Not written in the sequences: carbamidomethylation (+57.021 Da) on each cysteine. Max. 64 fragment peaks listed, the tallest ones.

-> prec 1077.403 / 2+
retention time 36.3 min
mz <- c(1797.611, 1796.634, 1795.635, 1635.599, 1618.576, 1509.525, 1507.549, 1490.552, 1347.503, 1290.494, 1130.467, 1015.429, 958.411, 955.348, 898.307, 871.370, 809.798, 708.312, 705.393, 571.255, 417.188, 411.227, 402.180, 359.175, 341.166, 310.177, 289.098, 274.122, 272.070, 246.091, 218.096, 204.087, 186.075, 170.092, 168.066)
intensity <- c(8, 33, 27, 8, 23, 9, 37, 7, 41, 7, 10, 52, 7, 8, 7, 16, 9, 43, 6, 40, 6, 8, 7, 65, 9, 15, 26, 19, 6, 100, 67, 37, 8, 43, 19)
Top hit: NMLCQCGCDGSYHCTYK [0.99]
Elemental formula: C85H128N26O30S5; Monoisotopic mass: 2152.7893 Da; Share of listed intensity explained: 81%; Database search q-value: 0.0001; Organism: Dreissena polymorpha; Measured neutral mass: 2152.791 Da; Residues whose order the peaks leave open: N1-M2, Y16-K17
Fragment ions: a2 = 218.096, b2 = 246.091, int. LC = 274.122, int. CQ = 289.098, y2 = 310.177, b3-H2O = 341.166, b3 = 359.175, int. LCQ = 402.180, y3 = 411.227, y4 = 571.255, y5 = 708.312, y13-NH3++ = 809.798, y6 = 871.370, y14++ = 898.307, y7 = 958.411, y8 = 1015.429, y9 = 1130.467, y10 = 1290.494, y11 = 1347.503, y12 = 1507.549, y13-NH3 = 1618.576, y13 = 1635.599, y14 = 1795.635, y14 isotope = 1796.634

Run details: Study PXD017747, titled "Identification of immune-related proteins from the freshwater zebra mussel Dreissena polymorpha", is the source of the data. Sample from Dreissena polymorpha. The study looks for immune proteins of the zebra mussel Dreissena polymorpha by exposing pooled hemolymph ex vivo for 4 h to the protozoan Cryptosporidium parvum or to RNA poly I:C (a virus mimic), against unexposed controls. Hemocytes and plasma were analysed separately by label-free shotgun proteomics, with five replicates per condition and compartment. Proteins were proteolysed with trypsin. Acquisition instrument: Q Exactive HF.